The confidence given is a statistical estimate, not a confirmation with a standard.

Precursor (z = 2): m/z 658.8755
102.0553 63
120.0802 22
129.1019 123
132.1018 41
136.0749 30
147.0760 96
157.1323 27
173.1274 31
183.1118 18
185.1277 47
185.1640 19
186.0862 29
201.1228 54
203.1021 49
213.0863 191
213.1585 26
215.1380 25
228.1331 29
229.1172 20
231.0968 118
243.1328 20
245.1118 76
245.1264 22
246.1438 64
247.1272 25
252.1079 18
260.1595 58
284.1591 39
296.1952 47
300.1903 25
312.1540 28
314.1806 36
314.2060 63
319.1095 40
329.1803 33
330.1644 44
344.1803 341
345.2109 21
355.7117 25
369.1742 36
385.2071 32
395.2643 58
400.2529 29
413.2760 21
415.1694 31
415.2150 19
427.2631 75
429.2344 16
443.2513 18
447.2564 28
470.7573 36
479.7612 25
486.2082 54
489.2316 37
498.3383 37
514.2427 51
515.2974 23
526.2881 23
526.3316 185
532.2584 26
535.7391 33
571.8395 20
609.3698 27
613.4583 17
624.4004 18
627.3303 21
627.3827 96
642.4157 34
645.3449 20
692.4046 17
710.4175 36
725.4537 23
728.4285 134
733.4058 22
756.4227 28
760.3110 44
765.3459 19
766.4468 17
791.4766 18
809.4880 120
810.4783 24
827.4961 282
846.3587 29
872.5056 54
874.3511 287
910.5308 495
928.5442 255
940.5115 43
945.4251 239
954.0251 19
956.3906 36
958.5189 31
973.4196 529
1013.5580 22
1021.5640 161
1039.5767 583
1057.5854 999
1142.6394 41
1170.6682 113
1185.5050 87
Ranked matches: {"GQKLVTTVTEIAG": "99%"}
Elemental formula: C57H101N15O20
Calculated mass: 1315.7347 Da
Precursor error: +1.3 ppm
Backbone bonds with an ion: 10 of 12
Protein: Adenylyl cyclase-associated protein 1 (CAP1, Q01518)
Protein positions: 463-475
Measured neutral mass: 1315.736 Da
Order not fixed by the main ion series: G1-Q2, A12-G13
Interpreted peaks: 1057.59 [b10], 1039.58 [b10-H2O], 910.53 [b9-H2O], 344.18 [internal TEI], 827.50 [b8], 928.54 [b9], 213.09 [internal TE-H2O], 526.33 [b5], 728.43 [b7], 809.49 [b8-H2O], 231.10 [internal TE], 1170.67 [b11], 147.08 [y2], 627.38 [b6], 427.26 [b4], 314.21 [internal LVT], 102.06 [Imm-E], 260.16 [y3], 201.12 [internal VT], 203.10 [internal TT], 185.13 [internal IA], 296.20 [internal LVT-H2O], 330.16 [internal VTE], 498.34 [a5], 314.18 [b3], 710.42 [b7-H2O], 173.13 [internal VT-CO], 186.09 [b2], 312.15 [internal VTE-H2O], 609.37 [b6-H2O], 157.13 [internal IA-CO], 213.16 [internal LV], 215.14 [internal EI-CO], 355.71 [b7-H2O^2], 243.13 [internal EI], 415.22 [internal TEIA], 185.16 [internal LV-CO], 183.11 [internal VT-H2O], 443.25 [internal VTEI]

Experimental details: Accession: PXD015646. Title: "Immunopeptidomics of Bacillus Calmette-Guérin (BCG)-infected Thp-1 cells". The sample: organism: Homo sapiens infected with Mycobacterium bovis BCG; strain: THP-1; material: macrophage-like cells (PMA-differentiated); treatment: infection with BCG-GFP; extract: HLA class I-bound peptides (W6/32 immunoprecipitation); fraction: pooled odd HPLC fractions. Digestion enzyme: none used. Acquisition instrument: Orbitrap Fusion Lumos.